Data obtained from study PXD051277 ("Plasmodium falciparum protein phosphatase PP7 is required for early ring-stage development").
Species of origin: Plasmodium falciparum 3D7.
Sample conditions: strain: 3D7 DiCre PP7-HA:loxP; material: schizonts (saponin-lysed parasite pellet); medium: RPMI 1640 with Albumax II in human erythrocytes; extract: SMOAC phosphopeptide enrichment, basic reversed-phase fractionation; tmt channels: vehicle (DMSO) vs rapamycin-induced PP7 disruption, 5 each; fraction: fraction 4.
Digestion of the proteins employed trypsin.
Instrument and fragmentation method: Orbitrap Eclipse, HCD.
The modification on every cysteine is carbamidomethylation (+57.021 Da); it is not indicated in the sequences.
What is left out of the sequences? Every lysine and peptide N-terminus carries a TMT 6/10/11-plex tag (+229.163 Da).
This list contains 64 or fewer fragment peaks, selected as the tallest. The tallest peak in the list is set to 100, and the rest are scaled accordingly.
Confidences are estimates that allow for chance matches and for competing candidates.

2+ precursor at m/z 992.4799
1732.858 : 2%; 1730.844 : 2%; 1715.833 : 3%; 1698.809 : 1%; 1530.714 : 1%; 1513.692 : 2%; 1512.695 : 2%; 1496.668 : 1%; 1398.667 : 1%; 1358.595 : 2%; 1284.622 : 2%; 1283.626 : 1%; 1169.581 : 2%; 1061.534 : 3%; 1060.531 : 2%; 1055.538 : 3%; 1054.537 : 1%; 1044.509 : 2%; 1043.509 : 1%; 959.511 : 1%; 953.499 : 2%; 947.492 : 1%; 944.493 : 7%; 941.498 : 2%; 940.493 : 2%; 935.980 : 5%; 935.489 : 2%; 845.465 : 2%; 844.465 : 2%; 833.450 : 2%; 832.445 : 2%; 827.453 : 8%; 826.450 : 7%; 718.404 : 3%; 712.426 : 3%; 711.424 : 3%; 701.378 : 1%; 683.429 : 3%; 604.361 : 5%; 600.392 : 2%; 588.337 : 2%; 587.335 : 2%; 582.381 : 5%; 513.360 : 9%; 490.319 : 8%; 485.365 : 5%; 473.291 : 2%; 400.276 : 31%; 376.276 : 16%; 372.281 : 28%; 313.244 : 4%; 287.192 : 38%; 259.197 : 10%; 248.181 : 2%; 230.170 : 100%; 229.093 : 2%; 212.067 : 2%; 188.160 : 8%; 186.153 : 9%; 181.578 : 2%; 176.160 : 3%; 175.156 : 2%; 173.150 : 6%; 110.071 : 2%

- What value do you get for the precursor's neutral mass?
  1982.945 Da, obtained as 2 × (m/z − 1.00728).

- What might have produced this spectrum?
  GLIS(+79.97)EDNNNNNNK, near certain

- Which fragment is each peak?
  229.09 = NN internal; 230.17 = intact tag; 259.20 = a(1); 287.19 = b(1); 372.28 = a(2); 376.28 = y(1); 400.28 = b(2); 473.29 = y(2)-NH3; 485.37 = a(3); 490.32 = y(2); 513.36 = b(3); 582.38 = b(4)-H3PO4; 587.34 = y(3)-NH3; 604.36 = y(3); 701.38 = y(4)-NH3; 711.42 = b(5)-H3PO4; 718.40 = y(4); 826.45 = b(6)-H3PO4; 832.45 = y(5); 940.49 = b(7)-H3PO4; 941.50 = b(7)-H3PO4 iso1; 1043.51 = y(7)-NH3; 1044.51 = y(7)-NH3 iso1; 1054.54 = b(8)-H3PO4; 1060.53 = y(7)

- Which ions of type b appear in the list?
  b1, b2 and b3.

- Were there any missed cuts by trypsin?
  No.

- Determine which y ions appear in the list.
  y1, y2, y3, y4, y5 and y7.